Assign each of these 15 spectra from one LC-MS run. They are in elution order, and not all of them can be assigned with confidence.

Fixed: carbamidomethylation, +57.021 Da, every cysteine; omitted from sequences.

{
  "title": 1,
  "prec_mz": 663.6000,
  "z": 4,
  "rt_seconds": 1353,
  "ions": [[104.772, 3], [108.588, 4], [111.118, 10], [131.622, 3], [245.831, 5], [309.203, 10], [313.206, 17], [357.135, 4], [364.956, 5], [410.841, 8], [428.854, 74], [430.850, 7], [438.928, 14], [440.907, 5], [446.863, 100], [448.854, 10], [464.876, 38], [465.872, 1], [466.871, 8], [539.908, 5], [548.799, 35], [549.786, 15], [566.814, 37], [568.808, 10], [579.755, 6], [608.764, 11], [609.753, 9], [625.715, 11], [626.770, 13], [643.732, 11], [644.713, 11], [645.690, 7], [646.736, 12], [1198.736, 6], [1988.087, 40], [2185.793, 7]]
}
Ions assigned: no assignments
Call: no reliable match

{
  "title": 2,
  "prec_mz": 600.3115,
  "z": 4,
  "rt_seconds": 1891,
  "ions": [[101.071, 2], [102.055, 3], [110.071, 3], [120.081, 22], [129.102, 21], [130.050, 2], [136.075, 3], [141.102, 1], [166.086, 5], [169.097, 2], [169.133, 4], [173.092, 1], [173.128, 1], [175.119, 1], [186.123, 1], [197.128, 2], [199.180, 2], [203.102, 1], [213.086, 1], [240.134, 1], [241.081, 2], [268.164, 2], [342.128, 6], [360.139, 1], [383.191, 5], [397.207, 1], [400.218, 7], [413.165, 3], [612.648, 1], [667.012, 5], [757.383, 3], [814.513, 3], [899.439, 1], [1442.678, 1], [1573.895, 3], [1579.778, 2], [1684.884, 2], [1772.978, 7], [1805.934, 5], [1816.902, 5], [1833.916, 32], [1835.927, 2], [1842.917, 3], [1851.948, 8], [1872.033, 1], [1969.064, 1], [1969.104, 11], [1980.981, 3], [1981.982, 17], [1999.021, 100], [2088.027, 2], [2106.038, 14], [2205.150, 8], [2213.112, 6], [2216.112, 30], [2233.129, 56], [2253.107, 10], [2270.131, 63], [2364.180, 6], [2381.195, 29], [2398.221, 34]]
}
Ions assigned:
m/z 120.08: F immonium
m/z 166.09: y1
m/z 169.10: b2-NH3
m/z 186.12: b2
m/z 213.09: DP internal
m/z 240.13: b5-H2O^2
m/z 268.16: b3-NH3
m/z 383.19: b4-NH3
m/z 400.22: b4
m/z 667.01: y19^3
m/z 757.38: y22^3
m/z 1981.98: y19-NH3
m/z 1999.02: y19
m/z 2213.11: y21
m/z 2216.11: b22-NH3
m/z 2253.11: y22-NH3
m/z 2270.13: y22
m/z 2398.22: precursor
Call: KGVDPNSRNSSRVLRPPGGGSNF, 0.60

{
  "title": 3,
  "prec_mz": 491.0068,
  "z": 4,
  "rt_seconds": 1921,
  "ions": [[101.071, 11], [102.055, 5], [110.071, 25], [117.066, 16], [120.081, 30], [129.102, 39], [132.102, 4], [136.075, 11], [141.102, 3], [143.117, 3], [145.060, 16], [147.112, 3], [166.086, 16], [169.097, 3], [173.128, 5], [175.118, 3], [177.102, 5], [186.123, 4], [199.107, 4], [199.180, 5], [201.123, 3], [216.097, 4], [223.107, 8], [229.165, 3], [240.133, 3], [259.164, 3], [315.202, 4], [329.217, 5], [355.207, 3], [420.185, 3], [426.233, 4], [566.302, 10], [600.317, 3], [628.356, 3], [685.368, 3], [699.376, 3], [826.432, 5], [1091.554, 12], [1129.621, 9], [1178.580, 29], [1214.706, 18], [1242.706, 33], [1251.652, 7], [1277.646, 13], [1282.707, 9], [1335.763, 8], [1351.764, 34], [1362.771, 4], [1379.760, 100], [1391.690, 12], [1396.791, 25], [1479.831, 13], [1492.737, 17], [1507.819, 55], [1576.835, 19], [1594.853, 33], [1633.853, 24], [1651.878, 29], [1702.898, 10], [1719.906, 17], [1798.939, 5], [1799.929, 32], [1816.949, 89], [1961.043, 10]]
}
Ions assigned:
m/z 101.07: Q immonium
m/z 110.07: H immonium
m/z 117.07: a2
m/z 120.08: F immonium
m/z 145.06: b2
m/z 166.09: y1
m/z 223.11: y2
m/z 355.21: PTR internal
m/z 420.19: y4-H2O
m/z 566.30: PTRPN internal
m/z 685.37: b13-NH3^2
m/z 826.43: b15^2
m/z 1251.65: y11
m/z 1633.85: b15-H2O
m/z 1651.88: b15
m/z 1719.91: y15
m/z 1798.94: y16-H2O
m/z 1799.93: y16-NH3
m/z 1816.95: y16
Call: GSPTRPNPPVRNLHQSGF, 0.90
Modified residues: none; Formula: C85H133N29O25; Stretches of unproven order: G1-S2, T4-N7, P8-Q15

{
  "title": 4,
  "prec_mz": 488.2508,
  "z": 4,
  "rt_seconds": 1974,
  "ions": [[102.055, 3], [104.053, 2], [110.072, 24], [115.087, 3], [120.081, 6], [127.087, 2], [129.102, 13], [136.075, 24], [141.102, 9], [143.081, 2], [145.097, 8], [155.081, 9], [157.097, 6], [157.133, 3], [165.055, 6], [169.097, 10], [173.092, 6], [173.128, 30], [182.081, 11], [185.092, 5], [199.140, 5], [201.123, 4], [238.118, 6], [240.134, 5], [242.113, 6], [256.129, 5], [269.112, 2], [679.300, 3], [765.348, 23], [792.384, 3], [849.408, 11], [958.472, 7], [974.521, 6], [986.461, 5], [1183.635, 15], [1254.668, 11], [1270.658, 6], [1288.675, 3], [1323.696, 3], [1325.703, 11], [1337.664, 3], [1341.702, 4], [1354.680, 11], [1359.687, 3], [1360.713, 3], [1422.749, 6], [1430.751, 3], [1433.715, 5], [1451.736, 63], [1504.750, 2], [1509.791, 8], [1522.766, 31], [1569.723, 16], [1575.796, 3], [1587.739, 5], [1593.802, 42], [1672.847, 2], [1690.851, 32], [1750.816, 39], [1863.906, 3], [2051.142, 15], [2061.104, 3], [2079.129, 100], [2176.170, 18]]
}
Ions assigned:
m/z 110.07: H immonium
m/z 136.08: Y immonium
m/z 145.10: a2
m/z 155.08: b2-H2O
m/z 173.09: b2
m/z 182.08: y1
m/z 238.12: SPA-H2O internal
m/z 240.13: PAA internal
m/z 242.11: b3-H2O
m/z 256.13: SPA internal
m/z 269.11: y2
m/z 986.46: y8-H2O
m/z 1337.66: y11-NH3
m/z 1354.68: y11
m/z 1433.72: y12-H2O
m/z 1451.74: y12
m/z 1504.75: y13-H2O
m/z 1522.77: y13
m/z 1575.80: y14-H2O
m/z 1593.80: y14
m/z 1672.85: y15-H2O
m/z 1690.85: y15
Call: ATSPAAPPPRLRDVHDSY, 0.90
Modified residues: none; Formula: C85H132N26O27; Stretches of unproven order: A1-T2, P8-D16

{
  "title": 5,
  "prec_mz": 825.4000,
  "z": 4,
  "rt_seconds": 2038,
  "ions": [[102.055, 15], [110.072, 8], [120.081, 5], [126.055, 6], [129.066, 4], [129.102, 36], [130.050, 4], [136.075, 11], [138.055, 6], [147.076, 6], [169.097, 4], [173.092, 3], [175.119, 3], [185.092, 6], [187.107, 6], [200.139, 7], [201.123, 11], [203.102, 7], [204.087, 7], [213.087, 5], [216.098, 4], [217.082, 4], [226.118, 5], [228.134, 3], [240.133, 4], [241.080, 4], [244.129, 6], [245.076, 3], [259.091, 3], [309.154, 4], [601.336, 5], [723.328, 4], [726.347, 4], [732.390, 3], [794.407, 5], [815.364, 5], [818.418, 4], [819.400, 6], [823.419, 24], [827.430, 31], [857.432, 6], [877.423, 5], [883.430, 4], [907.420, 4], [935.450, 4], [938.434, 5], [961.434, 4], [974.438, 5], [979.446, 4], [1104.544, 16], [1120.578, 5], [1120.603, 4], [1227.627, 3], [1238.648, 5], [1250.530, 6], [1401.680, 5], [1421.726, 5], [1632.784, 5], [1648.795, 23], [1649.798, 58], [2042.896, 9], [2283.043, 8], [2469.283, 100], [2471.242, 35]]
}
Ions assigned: no assignments
Call: none found

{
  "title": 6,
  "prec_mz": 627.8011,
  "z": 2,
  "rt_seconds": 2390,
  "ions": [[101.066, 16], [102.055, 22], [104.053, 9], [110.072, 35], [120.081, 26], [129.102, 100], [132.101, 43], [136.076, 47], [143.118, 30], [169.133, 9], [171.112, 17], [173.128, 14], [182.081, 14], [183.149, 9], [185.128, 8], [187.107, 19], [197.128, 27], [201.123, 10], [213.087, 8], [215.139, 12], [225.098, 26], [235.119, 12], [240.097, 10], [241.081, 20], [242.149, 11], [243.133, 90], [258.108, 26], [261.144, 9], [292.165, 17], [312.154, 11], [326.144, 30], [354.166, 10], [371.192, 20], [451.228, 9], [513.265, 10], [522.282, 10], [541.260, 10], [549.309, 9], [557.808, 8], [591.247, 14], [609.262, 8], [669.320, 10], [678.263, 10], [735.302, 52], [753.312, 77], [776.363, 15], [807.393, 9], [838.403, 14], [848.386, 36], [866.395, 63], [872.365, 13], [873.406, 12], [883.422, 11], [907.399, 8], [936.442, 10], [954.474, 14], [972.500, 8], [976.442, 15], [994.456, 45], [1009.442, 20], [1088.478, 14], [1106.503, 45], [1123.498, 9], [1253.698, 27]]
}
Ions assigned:
m/z 102.06: E immonium
m/z 110.07: H immonium
m/z 132.10: y1
m/z 143.12: GL-CO internal
m/z 171.11: GL internal
m/z 213.09: PD internal
m/z 225.10: b2
m/z 240.10: QE-H2O internal
m/z 242.15: LQ internal
m/z 243.13: y2-H2O
m/z 258.11: QE internal
m/z 261.14: y2
m/z 326.14: b3
m/z 371.19: y3-H2O
m/z 541.26: PDASGL internal
m/z 591.25: b6-H2O
m/z 609.26: b6
m/z 735.30: b8-H2O
m/z 753.31: b8
m/z 838.40: a9
m/z 848.39: b9-H2O
m/z 866.40: b9
m/z 976.44: b10-H2O
m/z 994.46: b10
m/z 1123.50: b11
Call: SHTPDASGLQEL, 0.99
Modified residues: none; Formula: C52H83N15O21; Stretches of unproven order: S1-H2, P4-A6, S7-G8

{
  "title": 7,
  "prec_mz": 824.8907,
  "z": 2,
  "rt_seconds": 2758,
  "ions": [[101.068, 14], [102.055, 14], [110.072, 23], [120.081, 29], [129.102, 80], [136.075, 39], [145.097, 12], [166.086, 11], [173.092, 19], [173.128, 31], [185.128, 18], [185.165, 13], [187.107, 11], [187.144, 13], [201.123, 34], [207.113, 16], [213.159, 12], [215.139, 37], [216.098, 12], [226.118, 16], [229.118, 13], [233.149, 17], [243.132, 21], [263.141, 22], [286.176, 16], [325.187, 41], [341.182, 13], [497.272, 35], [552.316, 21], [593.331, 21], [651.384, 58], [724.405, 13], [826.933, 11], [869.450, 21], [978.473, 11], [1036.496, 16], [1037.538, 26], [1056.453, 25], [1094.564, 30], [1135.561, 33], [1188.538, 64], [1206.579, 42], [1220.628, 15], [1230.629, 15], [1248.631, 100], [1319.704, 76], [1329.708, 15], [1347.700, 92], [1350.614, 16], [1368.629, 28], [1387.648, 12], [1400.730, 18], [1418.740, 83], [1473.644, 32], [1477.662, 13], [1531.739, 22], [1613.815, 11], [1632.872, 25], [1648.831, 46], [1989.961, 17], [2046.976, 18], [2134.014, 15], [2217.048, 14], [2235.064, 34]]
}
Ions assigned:
m/z 136.08: Y immonium
m/z 173.13: a2
m/z 201.12: b2
m/z 263.14: y2
m/z 593.33: b5
m/z 978.47: b9
m/z 1056.45: y10
m/z 1368.63: b13-H2O
Call: TVKYTPCGAGSYTIM, 0.85
Modified residues: only the fixed ones; Formula: C72H113N17O23S2; Stretches of unproven order: T1-V2, K3-T5, P6-A9, G10-T13, I14-M15

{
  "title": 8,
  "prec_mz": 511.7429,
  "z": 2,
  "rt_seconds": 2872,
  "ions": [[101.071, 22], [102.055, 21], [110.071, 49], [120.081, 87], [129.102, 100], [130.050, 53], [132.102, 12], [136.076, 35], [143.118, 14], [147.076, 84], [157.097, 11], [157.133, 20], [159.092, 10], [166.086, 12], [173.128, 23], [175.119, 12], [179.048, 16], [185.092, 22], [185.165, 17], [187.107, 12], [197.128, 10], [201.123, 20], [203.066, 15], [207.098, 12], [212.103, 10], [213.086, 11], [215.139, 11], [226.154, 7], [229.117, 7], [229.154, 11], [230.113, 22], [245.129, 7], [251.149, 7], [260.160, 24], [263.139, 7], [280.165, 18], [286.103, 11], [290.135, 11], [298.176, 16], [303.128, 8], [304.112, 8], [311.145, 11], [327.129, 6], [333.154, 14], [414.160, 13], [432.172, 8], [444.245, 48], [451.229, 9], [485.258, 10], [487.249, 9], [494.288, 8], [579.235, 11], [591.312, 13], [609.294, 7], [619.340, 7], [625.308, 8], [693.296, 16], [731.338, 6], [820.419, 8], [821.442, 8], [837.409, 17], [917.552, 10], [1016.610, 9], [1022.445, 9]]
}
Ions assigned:
m/z 101.07: Q immonium
m/z 120.08: F immonium
m/z 130.05: y1-NH3
m/z 147.08: y1
m/z 203.07: b2
m/z 260.16: y2
m/z 280.17: PSL-H2O internal
m/z 286.10: b3-H2O
m/z 298.18: PSL internal
m/z 304.11: b3
m/z 414.16: b4-H2O
m/z 432.17: b4
m/z 444.25: y4
m/z 579.24: b5
m/z 591.31: y5
m/z 820.42: y7
Call: SDTQFPSLQ, 0.90
Modified residues: none; Formula: C44H67N11O17; Stretches of unproven order: S1-D2, P6-S7

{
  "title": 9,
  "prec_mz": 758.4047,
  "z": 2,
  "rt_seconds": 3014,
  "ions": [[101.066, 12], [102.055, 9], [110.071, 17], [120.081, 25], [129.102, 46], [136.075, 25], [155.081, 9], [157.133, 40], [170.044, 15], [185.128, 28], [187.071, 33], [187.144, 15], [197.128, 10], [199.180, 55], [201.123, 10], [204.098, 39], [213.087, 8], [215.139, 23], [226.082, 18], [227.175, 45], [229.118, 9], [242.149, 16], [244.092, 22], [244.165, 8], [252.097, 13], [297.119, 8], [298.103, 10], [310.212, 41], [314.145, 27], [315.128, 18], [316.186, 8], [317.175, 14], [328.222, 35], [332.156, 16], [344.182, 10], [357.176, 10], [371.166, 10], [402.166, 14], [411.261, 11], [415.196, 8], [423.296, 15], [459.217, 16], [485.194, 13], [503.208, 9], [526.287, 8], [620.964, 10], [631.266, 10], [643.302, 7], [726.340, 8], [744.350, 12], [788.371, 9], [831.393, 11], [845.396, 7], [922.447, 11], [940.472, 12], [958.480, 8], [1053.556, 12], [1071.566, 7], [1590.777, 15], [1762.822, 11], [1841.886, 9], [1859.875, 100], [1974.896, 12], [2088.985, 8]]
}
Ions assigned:
m/z 187.07: y2-NH3
m/z 199.18: a2
m/z 204.10: y2
m/z 227.18: b2
m/z 310.21: b3-H2O
m/z 314.15: y3-H2O
m/z 315.13: y3-NH3
m/z 316.19: TIT internal
m/z 328.22: b3
m/z 332.16: y3
m/z 357.18: DQI internal
m/z 423.30: b4-H2O
m/z 1053.56: b10-H2O
m/z 1071.57: b10
Call: IITITGTQDQIQNA, 0.90
Modified residues: none; Formula: C64H110N18O24; Stretches of unproven order: I4-Q10, N13-A14

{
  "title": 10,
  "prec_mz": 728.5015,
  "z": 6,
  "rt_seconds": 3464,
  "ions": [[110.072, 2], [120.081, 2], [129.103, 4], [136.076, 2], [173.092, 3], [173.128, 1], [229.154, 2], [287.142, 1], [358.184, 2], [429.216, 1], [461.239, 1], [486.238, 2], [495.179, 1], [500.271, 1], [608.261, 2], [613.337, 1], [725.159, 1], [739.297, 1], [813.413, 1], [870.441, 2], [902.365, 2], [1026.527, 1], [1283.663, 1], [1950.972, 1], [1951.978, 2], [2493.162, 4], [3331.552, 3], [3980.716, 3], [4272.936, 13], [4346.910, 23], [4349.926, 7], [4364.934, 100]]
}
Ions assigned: no assignments
Call: unassigned

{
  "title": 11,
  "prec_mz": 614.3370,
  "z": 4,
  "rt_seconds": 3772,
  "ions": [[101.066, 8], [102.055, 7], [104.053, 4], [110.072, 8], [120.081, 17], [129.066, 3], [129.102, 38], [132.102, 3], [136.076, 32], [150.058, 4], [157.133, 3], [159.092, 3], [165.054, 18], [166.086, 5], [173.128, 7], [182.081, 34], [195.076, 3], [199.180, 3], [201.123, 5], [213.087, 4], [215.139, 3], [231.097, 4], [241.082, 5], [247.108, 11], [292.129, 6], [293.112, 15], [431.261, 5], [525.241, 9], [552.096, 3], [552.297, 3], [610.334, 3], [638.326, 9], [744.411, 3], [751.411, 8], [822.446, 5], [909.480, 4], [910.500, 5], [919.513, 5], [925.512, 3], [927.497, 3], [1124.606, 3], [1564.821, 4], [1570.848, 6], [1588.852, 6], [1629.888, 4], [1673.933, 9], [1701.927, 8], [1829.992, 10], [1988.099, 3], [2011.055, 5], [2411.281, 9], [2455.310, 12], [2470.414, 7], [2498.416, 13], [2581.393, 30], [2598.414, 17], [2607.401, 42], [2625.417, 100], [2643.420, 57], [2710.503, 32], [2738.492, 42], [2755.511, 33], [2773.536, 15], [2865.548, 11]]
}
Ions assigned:
m/z 102.06: E immonium
m/z 104.05: M immonium
m/z 120.08: F immonium
m/z 132.10: y1
m/z 610.33: y5
m/z 822.45: b8-H2O
m/z 909.48: y8-H2O
m/z 927.50: y8
Call: IGLSEDPKIQSVLFGLFLSMFL, 0.20; or QDRAVRSALQKQFTVIQGPPGTG, 0.20

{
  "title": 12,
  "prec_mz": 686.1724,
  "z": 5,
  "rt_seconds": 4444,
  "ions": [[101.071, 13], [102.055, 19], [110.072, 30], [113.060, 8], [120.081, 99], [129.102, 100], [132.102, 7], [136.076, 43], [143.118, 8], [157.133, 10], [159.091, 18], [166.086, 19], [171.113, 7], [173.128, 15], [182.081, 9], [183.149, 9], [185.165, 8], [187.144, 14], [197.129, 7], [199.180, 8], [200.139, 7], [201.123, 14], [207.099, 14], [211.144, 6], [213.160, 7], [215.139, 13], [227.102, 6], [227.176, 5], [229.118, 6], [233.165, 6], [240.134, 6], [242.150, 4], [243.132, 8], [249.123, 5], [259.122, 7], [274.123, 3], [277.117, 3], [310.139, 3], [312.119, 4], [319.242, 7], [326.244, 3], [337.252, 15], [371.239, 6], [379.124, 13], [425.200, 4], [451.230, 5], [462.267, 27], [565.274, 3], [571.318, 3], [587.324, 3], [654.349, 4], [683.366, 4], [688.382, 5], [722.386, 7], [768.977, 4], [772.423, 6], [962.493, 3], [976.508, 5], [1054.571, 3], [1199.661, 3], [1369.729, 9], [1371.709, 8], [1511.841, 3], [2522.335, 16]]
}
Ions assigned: no assignments
Call: unassigned

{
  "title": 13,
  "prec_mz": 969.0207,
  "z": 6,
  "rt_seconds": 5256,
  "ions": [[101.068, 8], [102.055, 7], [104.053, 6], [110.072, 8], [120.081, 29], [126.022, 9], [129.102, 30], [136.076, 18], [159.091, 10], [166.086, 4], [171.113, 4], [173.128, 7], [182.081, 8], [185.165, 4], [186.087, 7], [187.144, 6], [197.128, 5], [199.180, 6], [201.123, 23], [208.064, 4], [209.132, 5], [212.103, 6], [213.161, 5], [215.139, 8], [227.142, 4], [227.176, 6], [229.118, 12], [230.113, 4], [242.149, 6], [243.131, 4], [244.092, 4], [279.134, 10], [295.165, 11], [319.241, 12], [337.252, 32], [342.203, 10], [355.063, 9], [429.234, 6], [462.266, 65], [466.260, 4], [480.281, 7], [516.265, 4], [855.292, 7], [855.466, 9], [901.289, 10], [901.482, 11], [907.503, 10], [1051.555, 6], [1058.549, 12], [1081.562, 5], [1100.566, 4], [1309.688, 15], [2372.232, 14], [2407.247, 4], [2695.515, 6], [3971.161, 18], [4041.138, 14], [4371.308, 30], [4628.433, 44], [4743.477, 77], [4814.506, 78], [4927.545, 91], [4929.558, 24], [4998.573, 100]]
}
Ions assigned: no assignments
Call: unidentified

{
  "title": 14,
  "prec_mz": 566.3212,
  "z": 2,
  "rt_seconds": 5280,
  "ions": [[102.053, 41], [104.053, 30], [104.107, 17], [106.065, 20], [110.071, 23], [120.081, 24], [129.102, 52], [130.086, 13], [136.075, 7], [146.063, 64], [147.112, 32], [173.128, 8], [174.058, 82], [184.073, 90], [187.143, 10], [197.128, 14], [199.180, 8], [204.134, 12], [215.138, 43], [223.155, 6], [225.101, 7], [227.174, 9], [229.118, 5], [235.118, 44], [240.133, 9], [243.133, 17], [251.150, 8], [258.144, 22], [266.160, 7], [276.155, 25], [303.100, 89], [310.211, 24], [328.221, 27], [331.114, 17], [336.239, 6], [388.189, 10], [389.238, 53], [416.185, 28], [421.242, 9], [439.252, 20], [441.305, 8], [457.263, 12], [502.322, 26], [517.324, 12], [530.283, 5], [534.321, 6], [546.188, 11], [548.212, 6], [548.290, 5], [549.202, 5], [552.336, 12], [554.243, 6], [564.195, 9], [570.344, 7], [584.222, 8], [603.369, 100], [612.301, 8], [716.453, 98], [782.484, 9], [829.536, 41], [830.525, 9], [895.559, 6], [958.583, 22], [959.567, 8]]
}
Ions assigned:
m/z 104.05: M immonium
m/z 129.10: y1-H2O
m/z 130.09: y1-NH3
m/z 146.06: a1
m/z 147.11: y1
m/z 174.06: b1
m/z 187.14: IT-CO internal
m/z 197.13: IT-H2O internal
m/z 199.18: LI-CO internal
m/z 215.14: IT internal
m/z 227.17: LI internal
m/z 243.13: EL internal
m/z 258.14: y2-H2O
m/z 276.16: y2
m/z 303.10: b2
m/z 310.21: LIT-H2O internal
m/z 328.22: LIT internal
m/z 388.19: a3
m/z 389.24: y3
m/z 416.19: b3
m/z 441.31: LITI internal
m/z 457.26: ELIT internal
m/z 502.32: y4
m/z 603.37: y5
m/z 612.30: b5-H2O
m/z 716.45: y6
m/z 829.54: y7
m/z 958.58: y8
Call: [Acetyl]-MELITILEK, 0.99
Modified residues: acetylation on the N-terminus; Formula: C51H90N10O16S; Stretches of unproven order: none

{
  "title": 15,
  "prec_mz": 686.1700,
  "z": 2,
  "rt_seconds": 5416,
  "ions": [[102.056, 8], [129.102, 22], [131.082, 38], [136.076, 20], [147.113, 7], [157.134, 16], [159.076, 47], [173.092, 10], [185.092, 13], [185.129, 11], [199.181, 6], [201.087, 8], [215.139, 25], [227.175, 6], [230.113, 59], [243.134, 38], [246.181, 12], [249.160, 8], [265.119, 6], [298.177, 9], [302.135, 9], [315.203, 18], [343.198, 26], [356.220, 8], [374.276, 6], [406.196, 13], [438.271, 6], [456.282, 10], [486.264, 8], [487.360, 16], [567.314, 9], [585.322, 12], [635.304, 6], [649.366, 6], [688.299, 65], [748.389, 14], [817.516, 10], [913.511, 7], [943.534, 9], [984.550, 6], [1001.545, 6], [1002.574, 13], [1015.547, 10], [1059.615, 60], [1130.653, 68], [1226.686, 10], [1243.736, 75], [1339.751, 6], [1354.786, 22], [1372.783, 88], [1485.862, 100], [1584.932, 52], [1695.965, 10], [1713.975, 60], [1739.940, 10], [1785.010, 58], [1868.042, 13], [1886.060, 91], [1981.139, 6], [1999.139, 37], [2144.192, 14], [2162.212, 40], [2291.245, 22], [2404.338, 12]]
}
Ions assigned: no assignments
Call: none found

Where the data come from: Origin (species): Mus musculus. Sample preparation did not include digestion with a protease. Run on Q Exactive.